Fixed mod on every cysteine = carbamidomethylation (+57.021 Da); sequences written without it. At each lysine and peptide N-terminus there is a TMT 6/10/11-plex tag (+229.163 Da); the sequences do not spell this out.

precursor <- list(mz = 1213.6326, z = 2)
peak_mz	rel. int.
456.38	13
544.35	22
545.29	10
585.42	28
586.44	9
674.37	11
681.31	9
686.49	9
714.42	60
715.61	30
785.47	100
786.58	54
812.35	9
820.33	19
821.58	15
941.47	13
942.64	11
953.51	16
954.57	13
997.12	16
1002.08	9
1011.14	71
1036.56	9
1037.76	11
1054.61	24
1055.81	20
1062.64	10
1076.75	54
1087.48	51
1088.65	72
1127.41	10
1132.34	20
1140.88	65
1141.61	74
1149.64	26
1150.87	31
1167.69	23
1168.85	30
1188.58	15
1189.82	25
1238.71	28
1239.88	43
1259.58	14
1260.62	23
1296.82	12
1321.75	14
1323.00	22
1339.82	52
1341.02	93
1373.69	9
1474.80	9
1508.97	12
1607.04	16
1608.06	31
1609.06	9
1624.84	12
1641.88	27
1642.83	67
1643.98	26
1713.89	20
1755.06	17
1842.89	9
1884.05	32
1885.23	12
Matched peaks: y4 at 544.35 | y6 +FE at 820.33 | y9 +PAV at 1087.48 | y10 +T at 1188.58 | y11 +A at 1259.58 | y15 at 1641.88 | y15^2 at 821.58 | b2 +II at 456.38 | b3 +E at 585.42 | b4 +E at 714.42 | b5 +A at 785.47 | b7 +PA at 953.51 | b8 +T at 1054.61 | b9 +I at 1167.69 | b10 +A at 1238.71 | b11 +T at 1339.82 | b14 +PAV at 1607.04 | b19^2 at 1140.88 | y15-NH3 at 1624.84 | b8-H2O at 1036.56 | b9-H2O at 1149.64 | b11-H2O at 1321.75 | a4 at 686.49 | y4 isotope at 545.29 | b3 isotope at 586.44 | b4 isotope at 715.61 | b5 isotope at 786.58 | b8 isotope at 1055.81
Assignment: IIEEAPATIATPAVFEHMEQ
How sure: 0.99
Elemental formula: C106[13C]4H173N24[15N]O34S
Matched intensity: 45%
Backbone bonds with an ion: 12 of 19
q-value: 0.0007
From protein: Acetyl-CoA carboxylase 1 (ACACA, Q13085)
Organism: Homo sapiens
Cleavage: one end was not made by the enzyme

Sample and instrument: The origin of the sample is Homo sapiens. The sample: material: cells (streptavidin-enriched proximity-labeled proteins); genotype: doxycycline-inducible AT1R-APEX overexpression; extract: biotin-streptavidin enrichment; method: TMT multiplexed labeling, Orbitrap. Digestion protease: trypsin. MS/MS fragmentation: CID. MS2 resolution: low (0.5 m/z tolerance).